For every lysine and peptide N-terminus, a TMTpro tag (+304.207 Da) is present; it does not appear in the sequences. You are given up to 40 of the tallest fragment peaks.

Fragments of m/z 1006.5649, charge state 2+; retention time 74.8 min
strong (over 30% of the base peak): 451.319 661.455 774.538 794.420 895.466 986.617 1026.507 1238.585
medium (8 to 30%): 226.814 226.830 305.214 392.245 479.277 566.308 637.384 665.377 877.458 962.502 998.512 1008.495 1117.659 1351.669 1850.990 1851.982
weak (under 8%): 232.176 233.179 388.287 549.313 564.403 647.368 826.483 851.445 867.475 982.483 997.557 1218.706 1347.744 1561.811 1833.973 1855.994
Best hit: SSSVETMPDLPLK (99%)
PTMs: only the fixed ones
Formula: C76[13C]14H152N16[15N]4O28S
Theoretical neutral mass: 2011.1157 Da
Error: -0.2 ppm
Share of listed intensity explained: 85%
Backbone bonds with an ion: 11 of 12
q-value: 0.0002
Peaks accounted for: 305.214 intact tag, 392.245 b1, 451.319 y1, 479.277 b2, 564.403 y2, 566.308 b3, 637.384 a4, 647.368 b4-H2O, 661.455 y3, 665.377 b4, 774.538 y4, 794.420 b5, 867.475 a6, 877.458 b6-H2O, 895.466 b6, 986.617 y6, 997.557 p-H2O++, 998.512 a7, 1008.495 b7-H2O, 1026.507 b7, 1117.659 y7, 1218.706 y8, 1238.585 b9, 1347.744 y9, 1351.669 b10, 1561.811 b12

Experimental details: Digestion was done with trypsin. These spectra were measured on Orbitrap Fusion Lumos.